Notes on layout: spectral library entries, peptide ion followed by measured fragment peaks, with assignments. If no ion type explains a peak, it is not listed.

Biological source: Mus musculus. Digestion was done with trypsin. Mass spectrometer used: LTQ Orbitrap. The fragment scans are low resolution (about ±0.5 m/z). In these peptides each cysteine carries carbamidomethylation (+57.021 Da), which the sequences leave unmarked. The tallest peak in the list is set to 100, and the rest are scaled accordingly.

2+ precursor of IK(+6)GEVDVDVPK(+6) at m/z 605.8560
232.22 [4] y2-H2O
248.25 [5] b2
250.21 [16] y2
349.35 [29] y3
549.42 [37] y10^2+
563.42 [11] y5
648.52 [11] b6
678.41 [12] y6
777.39 [19] y7
778.41 [3] y7 13C
862.45 [32] b8
906.43 [2] y8
933.59 [3] a9
961.48 [28] b9
963.41 [100] y9
Conf.: very high, 99%